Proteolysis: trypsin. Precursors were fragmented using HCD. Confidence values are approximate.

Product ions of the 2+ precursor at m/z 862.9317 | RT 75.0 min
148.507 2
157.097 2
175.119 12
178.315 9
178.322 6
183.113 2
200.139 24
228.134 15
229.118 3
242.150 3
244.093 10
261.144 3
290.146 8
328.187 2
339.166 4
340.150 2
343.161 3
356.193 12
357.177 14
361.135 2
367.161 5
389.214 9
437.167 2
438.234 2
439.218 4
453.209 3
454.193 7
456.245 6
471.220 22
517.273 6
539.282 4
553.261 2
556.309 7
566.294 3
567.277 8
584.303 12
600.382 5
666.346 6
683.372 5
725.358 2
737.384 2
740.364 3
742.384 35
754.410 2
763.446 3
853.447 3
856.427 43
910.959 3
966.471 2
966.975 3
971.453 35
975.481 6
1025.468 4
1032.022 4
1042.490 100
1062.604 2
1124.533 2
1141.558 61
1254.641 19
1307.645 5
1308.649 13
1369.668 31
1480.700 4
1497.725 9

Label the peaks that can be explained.
175.119 is y1, 290.146 is y2, 389.214 is y3, 517.273 is y4, 742.384 is y6, 856.427 is y7, 971.453 is y8, 1042.490 is y9, 1141.558 is y10, 1254.641 is y11, 1369.668 is y12, 1497.725 is y13, 228.134 is b2, 356.193 is b3, 471.220 is b4, 584.303 is b5, 683.372 is b6, 754.410 is b7, 725.358 is y6-NH3, 1025.468 is y9-NH3, 1124.533 is y10-NH3, 1480.700 is y13-NH3, 740.364 is y13-H2O++, 339.166 is b3-NH3, 453.209 is b4-H2O, 454.193 is b4-NH3, 566.294 is b5-H2O, 567.277 is b5-NH3, 666.346 is b6-NH3, 737.384 is b7-NH3, 200.139 is a2, 556.309 is a5, 229.118 is int(DL), 242.150 is int(LQ), 244.093 is int(QD), 328.187 is int(DLV), 343.161 is int(QVD), 357.177 is int(LQD), 456.245 is int(QDLV)

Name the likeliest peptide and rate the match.
NLQDLVADNPQQVDR
Chance of being right: 0.99
Next best: nothing close

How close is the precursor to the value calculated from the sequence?
That is an error of 0.0 ppm, since the calculated m/z is 862.9317.